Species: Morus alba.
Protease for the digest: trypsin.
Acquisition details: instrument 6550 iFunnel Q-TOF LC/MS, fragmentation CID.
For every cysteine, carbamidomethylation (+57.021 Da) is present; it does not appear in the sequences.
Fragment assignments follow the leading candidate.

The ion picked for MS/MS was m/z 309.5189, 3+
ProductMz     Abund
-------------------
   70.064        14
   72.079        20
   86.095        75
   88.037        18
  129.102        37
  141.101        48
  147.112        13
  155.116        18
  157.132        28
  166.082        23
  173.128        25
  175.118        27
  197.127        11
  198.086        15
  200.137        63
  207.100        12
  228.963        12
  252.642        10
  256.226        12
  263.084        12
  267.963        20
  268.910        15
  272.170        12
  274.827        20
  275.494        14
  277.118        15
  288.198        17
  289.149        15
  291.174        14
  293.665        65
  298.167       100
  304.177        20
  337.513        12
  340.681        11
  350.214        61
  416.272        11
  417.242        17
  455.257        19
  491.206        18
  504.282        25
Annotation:
- 70.064: imm. P
- 86.095: imm. L/I
- 175.118: y(1)
- 200.137: a(2)
- 272.170: y(2)
- 293.665: y(5)++
- 350.214: y(6)++
Likeliest peptide: NILADKPR
ID confidence: 0.90
PTMs: none
Formula: C40H71N13O12
Calculated mass: 925.5345 Da
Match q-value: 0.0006
Source protein: Histone chaperone ASF1B (L484_025860, W9RAS2)
Observed mass: 925.535 Da